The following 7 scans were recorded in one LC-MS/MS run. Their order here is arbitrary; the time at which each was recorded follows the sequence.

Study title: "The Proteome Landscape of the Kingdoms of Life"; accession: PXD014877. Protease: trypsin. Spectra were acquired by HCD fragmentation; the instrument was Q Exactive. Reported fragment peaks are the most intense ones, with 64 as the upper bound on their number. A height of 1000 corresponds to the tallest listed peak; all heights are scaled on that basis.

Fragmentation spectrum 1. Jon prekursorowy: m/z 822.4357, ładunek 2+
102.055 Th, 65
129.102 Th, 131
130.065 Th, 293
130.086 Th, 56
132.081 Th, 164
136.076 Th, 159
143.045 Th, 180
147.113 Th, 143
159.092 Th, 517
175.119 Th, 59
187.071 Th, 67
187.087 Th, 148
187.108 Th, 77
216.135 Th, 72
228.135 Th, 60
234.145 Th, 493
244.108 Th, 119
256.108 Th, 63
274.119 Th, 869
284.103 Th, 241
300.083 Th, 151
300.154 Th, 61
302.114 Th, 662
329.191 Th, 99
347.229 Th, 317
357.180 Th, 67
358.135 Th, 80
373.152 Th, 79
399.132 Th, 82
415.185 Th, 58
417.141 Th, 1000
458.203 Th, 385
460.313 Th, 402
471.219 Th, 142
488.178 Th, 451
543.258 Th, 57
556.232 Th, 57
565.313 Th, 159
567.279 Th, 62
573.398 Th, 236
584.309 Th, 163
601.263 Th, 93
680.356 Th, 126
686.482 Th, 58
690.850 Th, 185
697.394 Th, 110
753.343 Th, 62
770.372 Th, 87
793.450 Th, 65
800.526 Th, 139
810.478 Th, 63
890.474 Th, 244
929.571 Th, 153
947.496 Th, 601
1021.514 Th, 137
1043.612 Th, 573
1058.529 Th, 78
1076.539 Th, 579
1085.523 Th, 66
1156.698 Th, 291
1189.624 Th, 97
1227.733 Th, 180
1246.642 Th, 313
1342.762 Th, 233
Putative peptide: DWDALNENIILLSK 99%
Peak identities:
y1 +K 147.11
y2 +S 234.15
y3 +L 347.23
y4 +L 460.31
y5 +I 573.40
y6 +I 686.48
y7 +N 800.53
y8 +E 929.57
y9 +N 1043.61
y10 +L 1156.70
y11 +A 1227.73
y12 +D 1342.76
b2 +DW 302.11
b3 +D 417.14
b4 +A 488.18
b5 +L 601.26
y1-H2O 129.10
y1-NH3 130.09
y2-H2O 216.14
b2-H2O 284.10
b3-H2O 399.13
a2 274.12
int. DA 187.07
int. LN 228.14
int. DAL 300.15
int. LNE 357.18
int. NEN 358.14
int. WDA 373.15
int. LNEN 471.22
imm(E) 102.06
imm(W) 159.09
Retention time: 174.0 min

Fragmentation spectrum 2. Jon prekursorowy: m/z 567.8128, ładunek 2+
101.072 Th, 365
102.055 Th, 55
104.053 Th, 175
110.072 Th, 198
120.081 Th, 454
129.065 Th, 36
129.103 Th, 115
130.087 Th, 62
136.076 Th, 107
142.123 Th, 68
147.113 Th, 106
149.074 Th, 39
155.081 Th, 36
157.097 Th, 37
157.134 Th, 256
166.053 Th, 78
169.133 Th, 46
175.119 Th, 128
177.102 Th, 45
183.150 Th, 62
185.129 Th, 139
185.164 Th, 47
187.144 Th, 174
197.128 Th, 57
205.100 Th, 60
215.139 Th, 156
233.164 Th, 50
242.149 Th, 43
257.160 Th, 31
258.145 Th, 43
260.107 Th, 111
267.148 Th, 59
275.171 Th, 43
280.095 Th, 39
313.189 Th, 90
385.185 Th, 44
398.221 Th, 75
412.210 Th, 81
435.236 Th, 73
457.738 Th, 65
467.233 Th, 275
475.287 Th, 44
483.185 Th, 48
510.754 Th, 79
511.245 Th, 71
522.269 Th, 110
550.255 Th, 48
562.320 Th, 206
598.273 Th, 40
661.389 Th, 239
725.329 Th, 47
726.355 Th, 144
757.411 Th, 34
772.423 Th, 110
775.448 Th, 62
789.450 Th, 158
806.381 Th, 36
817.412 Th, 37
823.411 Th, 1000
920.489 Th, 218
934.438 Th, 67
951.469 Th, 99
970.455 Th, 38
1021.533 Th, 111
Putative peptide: LTMQVSSLQK 99%
Peak identities:
y1 +K 147.11
y2 +Q 275.17
y4 +SL 475.29
y5 +S 562.32
y6 +V 661.39
y7 +Q 789.45
y8 +M 920.49
y9 +T 1021.53
b2 +LT 215.14
y1-H2O 129.10
y1-NH3 130.09
y2-H2O 257.16
y2-NH3 258.15
y7-NH3 772.42
b2-H2O 197.13
a2 187.14
imm(Q) 101.07
imm(M) 104.05
Retention time: 84.5 min

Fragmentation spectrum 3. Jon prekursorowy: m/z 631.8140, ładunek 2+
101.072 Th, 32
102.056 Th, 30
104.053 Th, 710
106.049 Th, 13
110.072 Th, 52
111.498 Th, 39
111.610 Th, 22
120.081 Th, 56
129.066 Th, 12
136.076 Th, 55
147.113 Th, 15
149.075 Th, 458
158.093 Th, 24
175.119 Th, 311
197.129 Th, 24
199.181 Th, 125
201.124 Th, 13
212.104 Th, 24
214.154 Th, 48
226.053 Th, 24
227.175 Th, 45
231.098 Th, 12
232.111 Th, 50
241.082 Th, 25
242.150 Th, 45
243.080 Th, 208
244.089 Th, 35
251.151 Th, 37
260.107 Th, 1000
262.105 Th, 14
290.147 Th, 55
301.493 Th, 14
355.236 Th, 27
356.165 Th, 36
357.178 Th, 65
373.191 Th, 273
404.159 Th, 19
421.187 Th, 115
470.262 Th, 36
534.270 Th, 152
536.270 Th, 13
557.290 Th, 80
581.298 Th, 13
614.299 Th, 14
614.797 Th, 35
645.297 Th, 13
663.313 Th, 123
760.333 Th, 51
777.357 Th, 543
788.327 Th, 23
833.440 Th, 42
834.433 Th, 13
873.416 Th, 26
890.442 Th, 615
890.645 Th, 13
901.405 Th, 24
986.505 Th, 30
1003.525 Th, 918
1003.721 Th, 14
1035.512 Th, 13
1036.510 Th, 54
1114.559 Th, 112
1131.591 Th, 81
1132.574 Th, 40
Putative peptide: MQLLNELMDR 99%
Peak identities:
y1 +R 175.12
y2 +D 290.15
y3 +M 421.19
y4 +L 534.27
y5 +E 663.31
y6 +N 777.36
y7 +L 890.44
y8 +L 1003.53
y9 +Q 1131.59
b2 +MQ 260.11
b3 +L 373.19
y1-NH3 158.09
y3-NH3 404.16
y5-H2O 645.30
y6-NH3 760.33
y7-NH3 873.42
y8-NH3 986.51
y9-NH3 1114.56
y9-H2O 2+ 557.29
b2-NH3 243.08
b3-NH3 356.17
a2 232.11
int. LL-CO 199.18
int. QL-CO 214.15
int. LL 227.18
int. QL 242.15
int. QLL 355.24
int. LNE 357.18
int. LLNE 470.26
imm(Q) 101.07
imm(E) 102.06
imm(M) 104.05
Retention time: 153.4 min

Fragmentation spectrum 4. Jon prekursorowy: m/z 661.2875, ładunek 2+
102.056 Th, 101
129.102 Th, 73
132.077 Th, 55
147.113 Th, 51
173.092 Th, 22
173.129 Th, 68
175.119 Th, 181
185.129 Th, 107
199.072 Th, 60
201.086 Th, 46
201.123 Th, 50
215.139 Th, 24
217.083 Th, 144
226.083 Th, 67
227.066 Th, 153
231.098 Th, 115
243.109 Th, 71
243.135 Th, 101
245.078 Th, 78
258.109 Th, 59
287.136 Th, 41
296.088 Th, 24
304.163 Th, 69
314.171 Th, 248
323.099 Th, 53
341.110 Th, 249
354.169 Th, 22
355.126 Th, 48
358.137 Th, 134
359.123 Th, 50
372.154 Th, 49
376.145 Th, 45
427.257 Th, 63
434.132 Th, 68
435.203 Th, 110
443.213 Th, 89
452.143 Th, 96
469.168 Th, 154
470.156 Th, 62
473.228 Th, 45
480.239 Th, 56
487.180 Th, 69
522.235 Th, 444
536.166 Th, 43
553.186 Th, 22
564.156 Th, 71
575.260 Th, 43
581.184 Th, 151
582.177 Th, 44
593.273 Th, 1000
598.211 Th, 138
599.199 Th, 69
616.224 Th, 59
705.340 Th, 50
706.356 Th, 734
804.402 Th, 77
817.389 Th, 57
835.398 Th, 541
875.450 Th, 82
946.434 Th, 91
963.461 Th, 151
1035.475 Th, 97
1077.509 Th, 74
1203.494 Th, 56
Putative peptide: EDNQEIASMER 99%
Peak identities:
y1 +R 175.12
y2 +E 304.16
y3 +M 435.20
y4 +S 522.24
y5 +A 593.27
y6 +I 706.36
y7 +E 835.40
y8 +Q 963.46
y9 +N 1077.51
b2 +ED 245.08
b3 +N 359.12
b4 +Q 487.18
b5 +E 616.22
y2-NH3 287.14
y5-H2O 575.26
y7-H2O 817.39
y8-NH3 946.43
y8-H2O 2+ 473.23
b2-H2O 227.07
b3-H2O 341.11
b4-H2O 469.17
b4-NH3 470.16
b5-H2O 598.21
b5-NH3 599.20
a1 102.06
a2 217.08
int. IA 185.13
int. EI-CO 215.14
int. NQ 243.11
int. EI 243.14
int. QE 258.11
int. EIA 314.17
int. DNQ 358.14
int. NQE 372.15
Retention time: 55.2 min

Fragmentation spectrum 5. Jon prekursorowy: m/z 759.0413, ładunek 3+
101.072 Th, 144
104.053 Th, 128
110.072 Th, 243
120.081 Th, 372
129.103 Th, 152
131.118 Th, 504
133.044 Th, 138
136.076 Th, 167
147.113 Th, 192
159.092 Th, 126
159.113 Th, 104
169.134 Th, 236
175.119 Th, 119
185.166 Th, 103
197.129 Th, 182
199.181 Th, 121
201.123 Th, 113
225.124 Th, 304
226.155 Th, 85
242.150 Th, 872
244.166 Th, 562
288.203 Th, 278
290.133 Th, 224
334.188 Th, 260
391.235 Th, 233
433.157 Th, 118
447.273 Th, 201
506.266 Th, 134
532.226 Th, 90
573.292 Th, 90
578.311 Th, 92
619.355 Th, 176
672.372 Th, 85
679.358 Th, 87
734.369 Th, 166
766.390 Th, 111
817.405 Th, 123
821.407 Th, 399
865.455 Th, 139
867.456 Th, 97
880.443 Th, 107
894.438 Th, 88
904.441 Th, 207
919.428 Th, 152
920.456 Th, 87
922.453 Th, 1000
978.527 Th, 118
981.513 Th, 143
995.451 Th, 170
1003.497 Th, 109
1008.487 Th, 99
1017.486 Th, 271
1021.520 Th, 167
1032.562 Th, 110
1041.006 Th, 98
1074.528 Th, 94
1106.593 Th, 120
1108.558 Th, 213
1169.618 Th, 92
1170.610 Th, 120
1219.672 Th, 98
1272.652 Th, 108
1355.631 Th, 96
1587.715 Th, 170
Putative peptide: IQPVHIMTSC[Carbamidomethyl]SVTSDIDFPK 99%
Peak identities:
y1 +K 147.11
y2 +P 244.17
y3 +F 391.24
y4 +D 506.27
y5 +I 619.36
y6 +D 734.37
y7 +S 821.41
y8 +T 922.45
y9 +V 1021.52
y10 +S 1108.56
y12 +SC[Carbamidomethyl] 1355.63
y14 +MT 1587.72
y16 2+ +HI 919.43
y18 2+ +PV 1017.49
b2 +IQ 242.15
y1-H2O 129.10
y2-H2O 226.16
y8-H2O 904.44
y9-H2O 1003.50
y18-H2O 2+ 1008.49
b2-NH3 225.12
int. PV-CO 169.13
int. PV 197.13
int. VT 201.12
int. PVH 334.19
int. PVHI 447.27
int. PVHIM 578.31
int. PVHIMT 679.36
imm(Q) 101.07
imm(M) 104.05
imm(H) 110.07
imm(F) 120.08
imm(C(cam)) 133.04
Retention time: 144.2 min

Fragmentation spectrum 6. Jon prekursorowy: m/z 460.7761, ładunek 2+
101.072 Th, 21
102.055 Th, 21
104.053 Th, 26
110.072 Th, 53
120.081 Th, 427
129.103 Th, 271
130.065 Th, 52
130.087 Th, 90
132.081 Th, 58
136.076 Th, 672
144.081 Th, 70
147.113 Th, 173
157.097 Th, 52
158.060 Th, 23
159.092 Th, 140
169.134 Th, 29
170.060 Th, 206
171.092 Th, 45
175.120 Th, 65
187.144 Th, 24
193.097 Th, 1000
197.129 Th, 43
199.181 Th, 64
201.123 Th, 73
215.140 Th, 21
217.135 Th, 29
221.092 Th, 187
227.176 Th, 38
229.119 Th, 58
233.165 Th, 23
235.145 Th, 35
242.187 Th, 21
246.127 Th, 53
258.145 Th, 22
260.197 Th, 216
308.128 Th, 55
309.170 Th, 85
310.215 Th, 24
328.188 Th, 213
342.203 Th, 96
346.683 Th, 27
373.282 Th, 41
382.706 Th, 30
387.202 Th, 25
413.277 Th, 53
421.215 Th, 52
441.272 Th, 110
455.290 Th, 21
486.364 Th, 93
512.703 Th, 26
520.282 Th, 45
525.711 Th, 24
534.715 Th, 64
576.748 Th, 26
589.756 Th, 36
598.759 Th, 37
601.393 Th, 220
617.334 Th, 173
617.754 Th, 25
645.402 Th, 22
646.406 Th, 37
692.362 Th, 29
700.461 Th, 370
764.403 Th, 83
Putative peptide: GYVDLIIK 95%
Peak identities:
y1 +K 147.11
y2 +I 260.20
y3 +I 373.28
y4 +L 486.36
y5 +D 601.39
y6 +V 700.46
b2 +GY 221.09
y1-H2O 129.10
y1-NH3 130.09
y2-H2O 242.19
a2 193.10
int. LI-CO 199.18
int. DL-CO 201.12
int. LI 227.18
int. DL 229.12
int. VDL 328.19
int. DLI 342.20
int. VDLI 441.27
int. DLII 455.29
imm(Y) 136.08
Retention time: 123.9 min

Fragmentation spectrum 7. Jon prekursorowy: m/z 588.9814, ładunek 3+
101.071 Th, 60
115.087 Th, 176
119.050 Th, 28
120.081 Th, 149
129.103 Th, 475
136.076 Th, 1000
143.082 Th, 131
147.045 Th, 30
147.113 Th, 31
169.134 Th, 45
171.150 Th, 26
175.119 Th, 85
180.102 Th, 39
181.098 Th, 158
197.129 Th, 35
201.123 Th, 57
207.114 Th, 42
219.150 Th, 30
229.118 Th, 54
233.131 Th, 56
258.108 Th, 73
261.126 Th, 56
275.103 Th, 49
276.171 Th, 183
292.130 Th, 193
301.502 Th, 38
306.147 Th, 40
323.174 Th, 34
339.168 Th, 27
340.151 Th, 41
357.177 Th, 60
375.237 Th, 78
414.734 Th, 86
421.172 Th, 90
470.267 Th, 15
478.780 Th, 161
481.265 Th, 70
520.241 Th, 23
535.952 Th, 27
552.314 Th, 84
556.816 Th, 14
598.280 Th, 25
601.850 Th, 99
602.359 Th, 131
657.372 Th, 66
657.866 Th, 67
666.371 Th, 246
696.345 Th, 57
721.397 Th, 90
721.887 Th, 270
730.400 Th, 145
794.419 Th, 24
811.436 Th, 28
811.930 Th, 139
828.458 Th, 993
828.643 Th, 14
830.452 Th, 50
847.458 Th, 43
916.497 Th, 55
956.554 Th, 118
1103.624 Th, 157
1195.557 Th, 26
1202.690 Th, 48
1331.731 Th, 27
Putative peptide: AAYQEVFKPENISLR 99%
Peak identities:
y1 +R 175.12
y3 +SL 375.24
y5 +NI 602.36
y7 +PE 828.46
y7 2+ 414.73
y8 +K 956.55
y8 2+ 478.78
y9 +F 1103.62
y9 2+ 552.31
y10 +V 1202.69
y10 2+ 601.85
y11 +E 1331.73
y11 2+ 666.37
y12 2+ +Q 730.40
y13 2+ +Y 811.93
y14 2+ +A 847.46
b2 +AA 143.08
b3 +Y 306.15
y7-NH3 811.44
y8-NH3 2+ 470.27
y11-H2O 2+ 657.37
y12-H2O 2+ 721.40
y12-NH3 2+ 721.89
a2 115.09
int. IS 201.12
int. EV 229.12
int. QE 258.11
int. FK 276.17
int. YQ 292.13
int. QEV-H2O 339.17
int. QEV 357.18
int. YQE 421.17
int. YQEV 520.24
imm(Q) 101.07
imm(F) 120.08
imm(Y) 136.08
Retention time: 121.1 min